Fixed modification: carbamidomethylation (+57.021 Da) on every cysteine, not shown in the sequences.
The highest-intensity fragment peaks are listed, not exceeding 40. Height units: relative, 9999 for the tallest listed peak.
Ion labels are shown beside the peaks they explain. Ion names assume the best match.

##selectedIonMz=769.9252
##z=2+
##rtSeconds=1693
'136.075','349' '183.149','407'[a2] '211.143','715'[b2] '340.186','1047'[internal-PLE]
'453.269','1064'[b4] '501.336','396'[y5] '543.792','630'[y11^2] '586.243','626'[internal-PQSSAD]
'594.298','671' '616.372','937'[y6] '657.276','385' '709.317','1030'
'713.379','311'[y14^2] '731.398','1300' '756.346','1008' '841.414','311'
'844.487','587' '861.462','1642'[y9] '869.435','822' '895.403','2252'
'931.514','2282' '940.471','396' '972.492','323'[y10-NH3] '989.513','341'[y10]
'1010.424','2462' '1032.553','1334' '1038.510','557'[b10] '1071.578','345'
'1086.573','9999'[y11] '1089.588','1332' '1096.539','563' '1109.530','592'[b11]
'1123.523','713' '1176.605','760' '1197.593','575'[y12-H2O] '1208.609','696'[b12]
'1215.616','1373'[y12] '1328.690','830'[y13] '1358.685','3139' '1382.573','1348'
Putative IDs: {"LPLEPQSSADAVLAK": "high"}
Formula: C68H115N17O23
Share of listed intensity explained: 50%
Bond coverage: 10 of 14
From protein: Beta-adaptin appendage C-terminal subdomain domain-containing protein (PPAR00522_LOCUS5183, A0A7S0UQH9)

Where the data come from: This one is from Polytomella sp. SAG 198.80. The sample: strain: SAG 198.80; material: cells; medium: HBP medium with butyrate (1 gC/L); time: exponential growth phase. Digestion protease: trypsin. Spectra from Q Exactive HF.